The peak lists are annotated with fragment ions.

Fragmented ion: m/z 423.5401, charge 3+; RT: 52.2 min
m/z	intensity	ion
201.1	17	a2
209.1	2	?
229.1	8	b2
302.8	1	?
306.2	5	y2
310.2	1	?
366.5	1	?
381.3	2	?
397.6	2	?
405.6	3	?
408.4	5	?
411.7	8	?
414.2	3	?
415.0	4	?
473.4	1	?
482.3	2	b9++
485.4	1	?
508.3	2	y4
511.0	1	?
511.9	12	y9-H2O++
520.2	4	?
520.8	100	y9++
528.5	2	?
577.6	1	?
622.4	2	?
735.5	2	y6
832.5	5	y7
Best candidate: DIAHPINSDMR
How sure: 0.99
PTMs: none
Theoretical neutral mass: 1267.5979 Da
Error: +0.4 ppm
Cleavages seen: 5 of 10
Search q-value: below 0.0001
Protein: Putative septation protein SpoVG (spoVG, A6QEF1)
Residues: 59-69
Taxon: Staphylococcus aureus

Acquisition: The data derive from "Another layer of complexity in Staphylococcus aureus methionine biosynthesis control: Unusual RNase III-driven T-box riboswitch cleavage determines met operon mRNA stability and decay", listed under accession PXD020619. Species of origin: Staphylococcus aureus subsp. aureus str. Newman. The proteins were cleaved with trypsin. The spectra were recorded with CID fragmentation. Fragment tolerance: 0.5 m/z.